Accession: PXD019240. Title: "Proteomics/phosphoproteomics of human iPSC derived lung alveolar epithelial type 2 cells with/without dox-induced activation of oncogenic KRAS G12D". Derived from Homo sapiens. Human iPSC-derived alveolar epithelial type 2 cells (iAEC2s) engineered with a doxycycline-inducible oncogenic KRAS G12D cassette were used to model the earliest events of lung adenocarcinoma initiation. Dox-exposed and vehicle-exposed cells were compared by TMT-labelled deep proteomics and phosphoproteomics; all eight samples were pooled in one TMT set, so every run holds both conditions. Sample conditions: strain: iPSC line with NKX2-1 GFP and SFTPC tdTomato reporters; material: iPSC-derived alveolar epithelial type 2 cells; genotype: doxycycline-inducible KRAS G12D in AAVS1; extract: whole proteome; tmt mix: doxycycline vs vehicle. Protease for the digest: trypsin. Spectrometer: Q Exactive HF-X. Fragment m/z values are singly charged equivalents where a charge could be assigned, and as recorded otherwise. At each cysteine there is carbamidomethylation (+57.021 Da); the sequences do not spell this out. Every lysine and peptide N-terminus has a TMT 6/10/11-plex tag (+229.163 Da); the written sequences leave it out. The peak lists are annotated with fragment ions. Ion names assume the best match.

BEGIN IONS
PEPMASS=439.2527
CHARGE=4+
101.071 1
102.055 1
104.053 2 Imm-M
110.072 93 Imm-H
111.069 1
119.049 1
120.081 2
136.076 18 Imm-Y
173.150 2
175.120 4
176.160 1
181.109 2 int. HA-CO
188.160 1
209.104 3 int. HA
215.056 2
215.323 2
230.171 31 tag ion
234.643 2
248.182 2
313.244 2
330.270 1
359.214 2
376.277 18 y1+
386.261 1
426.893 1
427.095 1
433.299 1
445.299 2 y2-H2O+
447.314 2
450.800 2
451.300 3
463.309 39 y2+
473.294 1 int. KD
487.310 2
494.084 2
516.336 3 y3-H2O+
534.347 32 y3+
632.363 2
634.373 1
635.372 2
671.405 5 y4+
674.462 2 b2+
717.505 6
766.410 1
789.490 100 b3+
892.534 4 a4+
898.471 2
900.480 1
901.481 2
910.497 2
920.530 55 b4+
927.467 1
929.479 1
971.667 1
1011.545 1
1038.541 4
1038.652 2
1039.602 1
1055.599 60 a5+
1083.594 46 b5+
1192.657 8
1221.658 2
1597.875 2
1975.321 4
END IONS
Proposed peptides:
* SKDMYHASK (prob. 99%)
Modifications: only the fixed ones
Chemical formula: C69[13C]12H131N16[15N]3O21S
Bonds covered: 7 of 8
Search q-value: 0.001
Observed mass: 1752.982 Da
Residues the ladder does not order: S1-K2